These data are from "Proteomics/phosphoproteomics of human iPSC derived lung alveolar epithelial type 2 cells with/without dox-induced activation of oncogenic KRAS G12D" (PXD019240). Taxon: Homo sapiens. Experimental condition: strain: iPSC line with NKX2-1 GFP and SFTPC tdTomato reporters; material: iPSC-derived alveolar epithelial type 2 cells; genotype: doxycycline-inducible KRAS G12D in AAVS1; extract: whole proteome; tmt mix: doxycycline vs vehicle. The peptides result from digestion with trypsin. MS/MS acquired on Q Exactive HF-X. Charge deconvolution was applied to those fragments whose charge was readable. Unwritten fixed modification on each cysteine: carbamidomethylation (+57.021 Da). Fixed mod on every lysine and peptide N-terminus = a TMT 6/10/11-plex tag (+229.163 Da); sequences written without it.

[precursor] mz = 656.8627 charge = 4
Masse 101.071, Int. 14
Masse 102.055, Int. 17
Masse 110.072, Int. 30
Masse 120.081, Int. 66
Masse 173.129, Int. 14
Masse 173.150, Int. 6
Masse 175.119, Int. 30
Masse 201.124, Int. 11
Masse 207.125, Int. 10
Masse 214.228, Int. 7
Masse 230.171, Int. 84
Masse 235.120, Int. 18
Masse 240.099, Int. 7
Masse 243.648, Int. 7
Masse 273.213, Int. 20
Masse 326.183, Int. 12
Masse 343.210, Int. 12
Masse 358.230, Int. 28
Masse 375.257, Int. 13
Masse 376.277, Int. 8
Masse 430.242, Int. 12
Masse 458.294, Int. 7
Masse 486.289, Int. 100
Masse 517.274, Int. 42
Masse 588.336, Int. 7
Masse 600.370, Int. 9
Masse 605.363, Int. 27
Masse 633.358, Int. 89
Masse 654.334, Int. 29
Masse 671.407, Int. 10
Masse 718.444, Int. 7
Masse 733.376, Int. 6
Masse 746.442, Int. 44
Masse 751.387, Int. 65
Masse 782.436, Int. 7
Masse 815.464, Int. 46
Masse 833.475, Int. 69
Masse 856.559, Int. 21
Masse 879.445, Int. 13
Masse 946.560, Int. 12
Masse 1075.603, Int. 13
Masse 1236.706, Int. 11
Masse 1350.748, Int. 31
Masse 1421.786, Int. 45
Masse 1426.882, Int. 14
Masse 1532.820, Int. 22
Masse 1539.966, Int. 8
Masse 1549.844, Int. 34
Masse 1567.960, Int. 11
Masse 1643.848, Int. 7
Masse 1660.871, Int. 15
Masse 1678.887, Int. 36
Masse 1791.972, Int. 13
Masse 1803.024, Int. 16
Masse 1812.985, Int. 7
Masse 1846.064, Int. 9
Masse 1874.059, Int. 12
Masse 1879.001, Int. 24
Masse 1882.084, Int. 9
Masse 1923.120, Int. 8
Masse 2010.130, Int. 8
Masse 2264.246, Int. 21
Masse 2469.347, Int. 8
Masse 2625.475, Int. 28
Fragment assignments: 486.289 b(2) | 633.358 b(3) | 230.171 intact tag | 833.475 b(5) | 120.081 F immonium | 751.387 y(7) | 815.464 b(5)-H2O | 1421.786 y(12) | 746.442 b(4) | 517.274 y(5) | 1678.887 y(14) | 1549.844 y(13) | 1350.748 y(11) | 110.072 H immonium | 175.119 y(1) | 654.334 y(6) | 358.230 b(1) | 605.363 a(3) | 1879.001 y(16) | 1532.820 y(13)-NH3 | 235.120 int. PH | 102.055 E immonium | 1803.024 b(12) | 1660.871 y(14)-H2O | 173.129 int. LS-CO | 101.071 Q immonium | 1791.972 y(15) | 879.445 y(9) | 1075.603 b(7) | 946.560 b(6) | 1874.059 b(13) | 343.210 y(3) | 430.242 y(4) | 326.183 y(3)-NH3 | 1236.706 y(10) | 201.124 int. LS | 671.407 int. QANK | 207.125 int. PH-CO | 1846.064 a(13) | 600.370 int. ANKG | 458.294 a(2) | 718.444 a(4) | 733.376 y(7)-H2O
Proposed peptide: QQFLSLEQANKGAPHSSPAR 0.99
PTMs: only the fixed ones; Chemical formula: C109[13C]8H188N32[15N]2O34; Calculated monoisotopic mass: 2623.4236 Da; Intensity explained: 84%; Cleavages seen: 18 of 19; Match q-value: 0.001; Protein: Mitotic interactor and substrate of PLK1 (MISP, Q8IVT2); Protein's organism: Homo sapiens